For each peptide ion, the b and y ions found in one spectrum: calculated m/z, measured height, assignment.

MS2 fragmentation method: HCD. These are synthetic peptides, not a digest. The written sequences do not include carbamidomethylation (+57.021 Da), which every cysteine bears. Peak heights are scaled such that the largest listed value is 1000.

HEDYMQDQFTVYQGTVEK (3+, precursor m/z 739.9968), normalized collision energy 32
* mz[147.113] = 170 <y1>
* mz[267.109] = 310 <b2>
* mz[276.155] = 150 <y2>
* mz[338.623] = 70 <b5^2+>
* mz[375.224] = 150 <y3>
* mz[382.136] = 240 <b3>
* mz[402.653] = 80 <b6^2+>
* mz[412.711] = 30 <y7^2+>
* mz[460.166] = 90 <b7^2+>
* mz[476.271] = 100 <y4>
* mz[533.293] = 600 <y5>
* mz[545.199] = 820 <b4>
* mz[597.730] = 90 <b9^2+>
* mz[648.253] = 130 <b10^2+>
* mz[661.352] = 320 <y6>
* mz[676.240] = 840 <b5>
* mz[804.298] = 470 <b6>
* mz[824.415] = 1000 <y7>
* mz[919.325] = 400 <b7>
* mz[923.483] = 350 <y8>
* mz[1024.531] = 510 <y9>
* mz[1047.384] = 440 <b8>
* mz[1171.599] = 130 <y10>
* mz[1194.452] = 100 <b9>
* mz[1295.500] = 40 <b10>

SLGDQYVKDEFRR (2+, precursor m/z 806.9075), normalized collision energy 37
* mz[175.119] = 1000 <y1>
* mz[201.123] = 309 <b2>
* mz[258.145] = 113 <b3>
* mz[373.172] = 175 <b4>
* mz[425.730] = 41 <y6^2+>
* mz[478.288] = 103 <y3>
* mz[501.230] = 124 <b5>
* mz[556.796] = 144 <y8^2+>
* mz[607.331] = 381 <y4>
* mz[620.825] = 536 <y9^2+>
* mz[664.294] = 72 <b6>
* mz[678.339] = 52 <y10^2+>
* mz[706.849] = 144 <y11^2+>
* mz[722.358] = 93 <y5>
* mz[763.392] = 103 <y12^2+>
* mz[850.453] = 103 <y6>
* mz[949.521] = 72 <y7>
* mz[1006.484] = 134 <b9>
* mz[1438.696] = 62 <b12>

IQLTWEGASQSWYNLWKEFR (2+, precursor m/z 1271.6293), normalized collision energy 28
* mz[175.119] = 321 <y1>
* mz[242.150] = 753 <b2>
* mz[322.187] = 556 <y2>
* mz[355.234] = 296 <b3>
* mz[451.230] = 766 <y3>
* mz[456.282] = 457 <b4>
* mz[579.325] = 766 <y4>
* mz[642.361] = 136 <b5>
* mz[765.404] = 753 <y5>
* mz[771.404] = 420 <b6>
* mz[878.488] = 247 <y6>
* mz[886.431] = 99 <y14^2+>
* mz[899.462] = 136 <b8>
* mz[950.952] = 235 <y15^2+>
* mz[986.494] = 99 <b9>
* mz[992.531] = 654 <y7>
* mz[1043.992] = 629 <y16^2+>
* mz[1094.516] = 691 <y17^2+>
* mz[1114.553] = 99 <b10>
* mz[1151.058] = 1000 <y18^2+>
* mz[1155.595] = 691 <y8>
* mz[1215.087] = 99 <y19^2+>
* mz[1341.674] = 407 <y9>
* mz[1428.706] = 556 <y10>
* mz[1556.765] = 123 <y11>
* mz[1643.797] = 420 <y12>
* mz[1771.855] = 284 <y14>

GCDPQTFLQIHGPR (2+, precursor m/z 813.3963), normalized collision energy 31
* mz[175.119] = 200 <y1>
* mz[218.059] = 110 <b2>
* mz[272.172] = 90 <y2>
* mz[329.193] = 470 <y3>
* mz[333.086] = 190 <b3>
* mz[430.139] = 20 <b4>
* mz[466.252] = 420 <y4>
* mz[534.801] = 70 <y9^2+>
* mz[558.198] = 30 <b5>
* mz[579.336] = 240 <y5>
* mz[598.830] = 70 <y10^2+>
* mz[647.357] = 1000 <y11^2+>
* mz[659.245] = 60 <b6>
* mz[704.870] = 110 <y12^2+>
* mz[707.395] = 400 <y6>
* mz[806.314] = 70 <b7>
* mz[820.479] = 510 <y7>
* mz[919.398] = 70 <b8>
* mz[967.547] = 550 <y8>
* mz[1047.456] = 20 <b9>
* mz[1068.595] = 690 <y9>
* mz[1160.541] = 20 <b10>
* mz[1196.653] = 120 <y10>
* mz[1293.706] = 420 <y11>
* mz[1297.599] = 30 <b11>
* mz[1408.733] = 80 <y12>

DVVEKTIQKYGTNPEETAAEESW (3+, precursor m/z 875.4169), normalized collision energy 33
* mz[205.097] = 1000 <y1>
* mz[215.103] = 440 <b2>
* mz[292.129] = 940 <y2>
* mz[314.171] = 230 <b3>
* mz[421.172] = 50 <y3>
* mz[443.214] = 130 <b4>
* mz[550.214] = 20 <y4>
* mz[621.251] = 20 <y5>
* mz[672.356] = 120 <b6>
* mz[738.888] = 90 <b13^2+>
* mz[785.440] = 70 <b7>
* mz[787.415] = 30 <b14^2+>
* mz[851.936] = 70 <b15^2+>
* mz[913.499] = 80 <b8>
* mz[916.457] = 60 <b16^2+>
* mz[966.981] = 40 <b17^2+>
* mz[1002.500] = 40 <b18^2+>
* mz[1038.018] = 30 <b19^2+>
* mz[1041.594] = 20 <b9>
* mz[1091.519] = 20 <y19^2+>
* mz[1102.540] = 20 <b20^2+>
* mz[1167.061] = 20 <b21^2+>
* mz[1204.657] = 20 <b10>
* mz[1362.726] = 10 <b12>
* mz[1476.769] = 20 <b13>

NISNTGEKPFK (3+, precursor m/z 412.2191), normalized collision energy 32
* mz[147.113] = 690 <y1>
* mz[196.121] = 70 <y3^2+>
* mz[228.134] = 120 <b2>
* mz[260.168] = 30 <y4^2+>
* mz[294.181] = 470 <y2>
* mz[315.166] = 50 <b3>
* mz[353.200] = 120 <y6^2+>
* mz[391.234] = 1000 <y3>
* mz[403.724] = 280 <y7^2+>
* mz[460.745] = 180 <y8^2+>
* mz[504.261] = 360 <y9^2+>
* mz[519.329] = 230 <y4>
* mz[648.372] = 60 <y5>
* mz[705.393] = 490 <y6>
* mz[806.441] = 390 <y7>
* mz[920.484] = 50 <y8>

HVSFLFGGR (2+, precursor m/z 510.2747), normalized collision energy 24
* mz[175.119] = 10 <y1>
* mz[237.135] = 1000 <b2>
* mz[289.162] = 30 <y3>
* mz[324.167] = 40 <b3>
* mz[436.230] = 50 <y4>
* mz[471.235] = 20 <b4>
* mz[549.314] = 50 <y5>
* mz[584.319] = 20 <b5>
* mz[696.383] = 60 <y6>
* mz[783.415] = 860 <y7>
* mz[882.483] = 180 <y8>

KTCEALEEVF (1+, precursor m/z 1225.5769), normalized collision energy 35
* mz[166.086] = 80 <y1>
* mz[230.150] = 160 <b2>
* mz[265.155] = 50 <y2>
* mz[390.181] = 260 <b3>
* mz[519.223] = 660 <b4>
* mz[590.260] = 1000 <b5>
* mz[703.344] = 860 <b6>
* mz[832.387] = 670 <b7>
* mz[961.430] = 570 <b8>
* mz[1060.498] = 180 <b9>

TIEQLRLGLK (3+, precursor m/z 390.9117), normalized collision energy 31
* mz[147.113] = 610 <y1>
* mz[215.139] = 340 <b2>
* mz[260.197] = 90 <y2>
* mz[293.705] = 20 <y5^2+>
* mz[317.218] = 130 <y3>
* mz[350.247] = 60 <y6^2+>
* mz[414.277] = 250 <y7^2+>
* mz[430.302] = 140 <y4>
* mz[478.798] = 1000 <y8^2+>
* mz[535.340] = 250 <y9^2+>
* mz[586.404] = 220 <y5>
* mz[699.488] = 570 <y6>
* mz[827.546] = 310 <y7>
* mz[911.531] = 20 <b8>
* mz[956.589] = 180 <y8>

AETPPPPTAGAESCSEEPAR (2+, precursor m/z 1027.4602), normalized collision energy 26
* mz[201.087] = 10 <b2>
* mz[302.135] = 10 <b3>
* mz[343.209] = 20 <y3>
* mz[496.240] = 20 <b5>
* mz[779.844] = 120 <y15^2+>
* mz[828.370] = 140 <y16^2+>
* mz[876.896] = 1000 <y17^2+>
* mz[927.420] = 80 <y18^2+>
* mz[1192.490] = 30 <y11>
* mz[1461.627] = 20 <y14>
* mz[1558.680] = 50 <y15>
* mz[1655.733] = 70 <y16>

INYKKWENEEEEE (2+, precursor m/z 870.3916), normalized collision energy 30
* mz[148.060] = 553 <y1>
* mz[228.134] = 1000 <b2>
* mz[277.103] = 237 <y2>
* mz[391.198] = 224 <b3>
* mz[406.146] = 118 <y3>
* mz[603.301] = 132 <b9^2+>
* mz[647.388] = 237 <b5>
* mz[667.822] = 250 <b10^2+>
* mz[732.344] = 421 <b11^2+>
* mz[756.828] = 211 <y11^2+>
* mz[796.865] = 487 <b12^2+>
* mz[813.850] = 184 <y12^2+>
* mz[833.467] = 145 <b6>
* mz[962.509] = 237 <b7>
* mz[1205.595] = 118 <b9>
* mz[1221.491] = 329 <y9>
* mz[1334.638] = 171 <b10>
* mz[1349.586] = 132 <y10>
* mz[1463.680] = 105 <b11>
* mz[1512.649] = 92 <y11>

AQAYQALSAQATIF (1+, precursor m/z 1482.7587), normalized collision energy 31
* mz[200.103] = 707 <b2>
* mz[271.140] = 880 <b3>
* mz[434.203] = 1000 <b4>
* mz[562.262] = 261 <b5>
* mz[633.299] = 946 <b6>
* mz[746.383] = 946 <b7>
* mz[833.415] = 652 <b8>
* mz[904.452] = 424 <b9>
* mz[1032.511] = 413 <b10>
* mz[1103.548] = 315 <b11>

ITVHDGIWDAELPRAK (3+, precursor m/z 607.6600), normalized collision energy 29
* mz[147.113] = 50 <y1>
* mz[215.139] = 160 <b2>
* mz[218.150] = 10 <y2>
* mz[236.156] = 50 <y4^2+>
* mz[292.698] = 110 <y5^2+>
* mz[374.251] = 20 <y3>
* mz[392.737] = 230 <y7^2+>
* mz[450.251] = 80 <y8^2+>
* mz[451.266] = 60 <b4>
* mz[461.743] = 50 <b8^2+>
* mz[471.304] = 1000 <y4>
* mz[519.256] = 260 <b9^2+>
* mz[543.291] = 120 <y9^2+>
* mz[554.775] = 80 <b10^2+>
* mz[566.293] = 60 <b5>
* mz[584.388] = 430 <y5>
* mz[599.833] = 10 <y10^2+>
* mz[619.296] = 50 <b11^2+>
* mz[623.315] = 160 <b6>
* mz[628.343] = 60 <y11^2+>
* mz[685.857] = 120 <y12^2+>
* mz[713.430] = 420 <y6>
* mz[736.399] = 400 <b7>
* mz[754.386] = 370 <y13^2+>
* mz[784.468] = 320 <y7>
* mz[802.415] = 20 <b14^2+>
* mz[803.920] = 190 <y14^2+>
* mz[837.934] = 10 <b15^2+>
* mz[854.444] = 130 <y15^2+>
* mz[899.495] = 280 <y8>
* mz[922.478] = 70 <b8>
* mz[1037.505] = 190 <b9>
* mz[1085.574] = 70 <y9>
* mz[1108.542] = 90 <b10>
* mz[1237.585] = 140 <b11>
* mz[1255.679] = 20 <y11>
* mz[1370.706] = 20 <y12>

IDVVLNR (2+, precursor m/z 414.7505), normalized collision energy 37
* mz[175.119] = 1000 <y1>
* mz[229.118] = 30 <b2>
* mz[289.162] = 170 <y2>
* mz[501.314] = 790 <y4>
* mz[600.383] = 590 <y5>